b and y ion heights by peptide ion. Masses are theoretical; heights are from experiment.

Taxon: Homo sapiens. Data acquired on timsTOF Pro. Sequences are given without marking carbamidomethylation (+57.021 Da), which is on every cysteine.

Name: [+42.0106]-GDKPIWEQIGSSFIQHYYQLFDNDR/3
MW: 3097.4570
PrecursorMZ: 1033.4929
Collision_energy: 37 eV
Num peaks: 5
553.298 310 b5
685.810 737 y10++
779.368 999 y6
995.458 844 y16++
1233.553 369 y9

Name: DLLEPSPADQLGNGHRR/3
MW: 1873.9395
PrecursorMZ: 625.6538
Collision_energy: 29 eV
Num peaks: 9
229.118 804 b2
471.245 323 b4
568.298 999 b5
696.365 443 y6
809.449 473 y7
823.922 721 y15++
880.464 300 y16++
1066.505 518 b10
1179.589 458 b11

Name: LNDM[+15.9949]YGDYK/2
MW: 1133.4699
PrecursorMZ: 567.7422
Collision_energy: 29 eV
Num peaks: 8
310.176 999 y2
482.225 841 y4
490.197 648 b4
645.288 675 y5
792.323 272 y6
825.308 692 b7
907.350 298 y7
1021.393 964 y8

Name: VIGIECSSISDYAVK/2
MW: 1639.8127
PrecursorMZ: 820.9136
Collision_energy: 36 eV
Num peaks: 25
213.160 978 b2
246.181 615 y2
270.181 826 b3
317.218 244 y3
383.265 999 b4
480.282 295 y4
512.308 528 b5
595.309 478 y5
672.339 363 b6
682.341 765 y6
759.371 262 b7
795.425 216 y7
846.403 492 b8
882.457 621 y8
959.487 237 b9
969.489 460 y9
1046.519 309 b10
1129.519 460 y10
1161.546 162 b11
1258.562 230 y11
1324.609 97 b12
1371.646 68 y12
1395.646 108 b13
1428.667 198 y13
1541.752 36 y14

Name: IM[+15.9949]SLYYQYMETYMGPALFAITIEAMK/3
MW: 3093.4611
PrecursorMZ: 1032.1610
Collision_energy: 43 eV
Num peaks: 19
348.159 999 b3
349.190 785 y3
478.233 729 y4
591.317 420 y5
624.306 547 b5
652.868 943 y12++
681.378 848 y13++
692.365 729 y6
746.899 674 y14++
787.370 476 b6
805.449 523 y7
876.486 444 y8
915.428 317 b7
1023.554 428 y9
1078.491 404 b8
1090.527 840 y19++
1136.638 174 y10
1207.676 293 y11
1304.728 690 y12

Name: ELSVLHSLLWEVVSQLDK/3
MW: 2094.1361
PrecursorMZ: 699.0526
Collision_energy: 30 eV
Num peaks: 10
590.314 333 y5
654.353 439 b11++
689.383 999 y6
788.451 886 y7
917.494 680 y8
917.509 602 b16++
927.012 645 y16++
992.578 369 b9
1103.573 333 y9
1307.699 460 b11

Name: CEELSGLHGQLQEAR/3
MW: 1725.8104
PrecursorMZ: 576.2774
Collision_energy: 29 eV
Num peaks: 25
246.156 292 y2
252.132 707 y4++
290.081 540 b2
375.199 318 y3
419.123 435 b3
463.705 377 b8++
469.744 389 y8++
492.216 242 b9++
503.257 365 y4
526.286 181 y9++
554.797 573 y10++
598.313 999 y11++
616.341 181 y5
654.855 517 y12++
676.261 248 b6
719.376 599 y13++
744.400 362 y6
783.897 260 y14++
801.421 453 y7
938.480 362 y8
1051.564 164 y9
1108.586 210 y10
1195.618 158 y11
1224.568 79 b11
1308.702 202 y12

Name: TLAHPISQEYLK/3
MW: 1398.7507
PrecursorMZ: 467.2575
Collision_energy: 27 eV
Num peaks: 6
423.260 881 y3
633.372 309 b6
767.393 646 y6
848.462 749 b8
977.505 573 b9
977.530 999 y8

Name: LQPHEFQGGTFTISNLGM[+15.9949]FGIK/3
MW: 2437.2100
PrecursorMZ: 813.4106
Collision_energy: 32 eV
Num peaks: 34
242.150 314 b2
317.218 689 y3
448.239 414 y8++
464.287 489 y4
491.755 327 y9++
497.741 414 b9++
548.265 467 b10++
548.297 999 y10++
598.821 375 y11++
605.304 279 b5
611.322 100 y5
668.344 663 y6
672.323 279 b12++
672.355 61 y12++
728.865 292 b13++
751.390 371 y14++
752.373 253 b6
772.381 454 b14++
781.428 493 y7
829.402 554 b15++
880.431 340 b7
885.944 441 b16++
895.471 183 y8
937.453 410 b8
982.503 284 y9
987.973 480 b18++
994.474 44 b9
1061.507 257 b19++
1095.522 292 b10
1095.587 209 y10
1099.041 362 y20++
1196.634 305 y11
1242.590 192 b11
1343.638 297 b12